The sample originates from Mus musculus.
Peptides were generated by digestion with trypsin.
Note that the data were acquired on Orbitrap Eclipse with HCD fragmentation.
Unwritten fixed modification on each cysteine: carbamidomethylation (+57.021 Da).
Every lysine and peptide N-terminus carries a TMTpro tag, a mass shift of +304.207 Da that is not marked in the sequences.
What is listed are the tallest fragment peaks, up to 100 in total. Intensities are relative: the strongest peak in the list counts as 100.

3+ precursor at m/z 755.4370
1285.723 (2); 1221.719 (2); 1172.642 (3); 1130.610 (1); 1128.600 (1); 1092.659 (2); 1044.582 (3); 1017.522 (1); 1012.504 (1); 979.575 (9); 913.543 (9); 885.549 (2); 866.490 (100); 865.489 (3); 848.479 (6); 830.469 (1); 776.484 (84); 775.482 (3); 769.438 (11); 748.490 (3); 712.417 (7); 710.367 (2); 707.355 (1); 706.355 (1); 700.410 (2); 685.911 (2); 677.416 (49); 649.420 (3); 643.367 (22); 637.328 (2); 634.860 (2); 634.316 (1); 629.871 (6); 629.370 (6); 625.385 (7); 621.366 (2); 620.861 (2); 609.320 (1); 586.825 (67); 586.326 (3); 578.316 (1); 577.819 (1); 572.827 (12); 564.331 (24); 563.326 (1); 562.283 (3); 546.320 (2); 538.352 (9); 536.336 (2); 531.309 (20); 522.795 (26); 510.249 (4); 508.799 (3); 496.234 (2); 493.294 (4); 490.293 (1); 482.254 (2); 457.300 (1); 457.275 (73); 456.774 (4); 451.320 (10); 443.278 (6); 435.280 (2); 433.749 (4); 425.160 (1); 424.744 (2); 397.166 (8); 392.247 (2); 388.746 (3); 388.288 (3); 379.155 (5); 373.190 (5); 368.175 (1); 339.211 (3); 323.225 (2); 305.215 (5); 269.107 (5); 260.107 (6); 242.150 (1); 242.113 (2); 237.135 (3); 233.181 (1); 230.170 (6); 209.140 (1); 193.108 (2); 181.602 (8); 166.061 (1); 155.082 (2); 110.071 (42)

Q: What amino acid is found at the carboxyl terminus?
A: The residue is lysine (K).

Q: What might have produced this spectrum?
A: STAIVHMQLIPGSSSK
Confidence: high

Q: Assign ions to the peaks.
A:
| m/z | ion |
|---|---|
| 451.320 | y1 |
| 538.352 | y2 |
| 625.385 | y3 |
| 712.417 | y4 |
| 769.438 | y5 |
| 866.490 | y6 |
| 433.749 | y6 2+ |
| 979.575 | y7 |
| 490.293 | y7 2+ |
| 1092.659 | y8 |
| 392.247 | b1 |
| 493.294 | b2 |
| 564.331 | b3 |
| 677.416 | b4 |
| 776.484 | b5 |
| 913.543 | b6 |
| 457.275 | b6 2+ |
| 1044.582 | b7 |
| 522.795 | b7 2+ |
| 1172.642 | b8 |
| 586.825 | b8 2+ |
| 1285.723 | b9 |
| 643.367 | b9 2+ |
| 848.479 | y6-H2O |
| 424.744 | y6-H2O 2+ |
| 546.320 | b3-H2O |
| 577.819 | b8-H2O 2+ |
| 578.316 | b8-NH3 2+ |
| 634.860 | b9-NH3 2+ |
| 536.336 | a3 |
| 649.420 | a4 |
| 748.490 | a5 |
| 885.549 | a6 |
| 155.082 | PG internal |
| 209.140 | VH-CO internal |
| 237.135 | VH internal |
| 242.113 | PGS internal |
| 242.150 | QL internal |
| 260.107 | MQ internal |
| 269.107 | HM internal |
| 368.175 | VHM internal |
| 373.190 | MQL internal |
| 397.166 | HMQ internal |
| 496.234 | VHMQ internal |
| 510.249 | HMQL internal |
| 110.071 | H immonium |
| 305.215 | cleaved tag |

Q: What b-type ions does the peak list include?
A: b1, b2, b3, b4, b5, b6, b7, b8 and b9.